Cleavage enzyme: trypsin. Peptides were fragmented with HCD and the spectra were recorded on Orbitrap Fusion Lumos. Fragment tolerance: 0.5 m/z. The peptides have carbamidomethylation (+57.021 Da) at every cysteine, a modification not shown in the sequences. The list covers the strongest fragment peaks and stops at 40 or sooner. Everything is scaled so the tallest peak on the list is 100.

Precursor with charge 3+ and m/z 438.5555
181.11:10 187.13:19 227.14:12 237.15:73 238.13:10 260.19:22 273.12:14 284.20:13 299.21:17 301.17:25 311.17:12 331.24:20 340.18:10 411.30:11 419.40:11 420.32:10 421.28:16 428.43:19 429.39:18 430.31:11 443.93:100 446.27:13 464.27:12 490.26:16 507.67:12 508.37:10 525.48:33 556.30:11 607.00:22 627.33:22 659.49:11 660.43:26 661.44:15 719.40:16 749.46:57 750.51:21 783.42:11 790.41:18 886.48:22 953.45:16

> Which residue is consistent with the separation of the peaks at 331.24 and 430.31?
That is a gap of 99.07, so it matches valine (V) (residue mass 99.07).

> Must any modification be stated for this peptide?
Nope.

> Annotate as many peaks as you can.
m/z 260.19: y2
m/z 331.24: y3
m/z 430.31: y4
m/z 749.46: y7
m/z 886.48: y8
m/z 443.93: y8++
m/z 525.48: y9++
m/z 607.00: y10++
m/z 237.15: a2
m/z 750.51: y7 M+1

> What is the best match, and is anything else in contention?
TYYHGDFVAIK, secure, 99%

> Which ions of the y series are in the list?
y2, y3, y4, y7, y8, y9 and y10.

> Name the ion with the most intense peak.
Identity of m/z 443.93: y8++ - the last 8 residues (HGDFVAIK), charge 2+.

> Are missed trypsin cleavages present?
No missed sites.

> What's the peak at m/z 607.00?
It is y10++ at m/z 607.00: the last 10 residues (YYHGDFVAIK), charge 2+.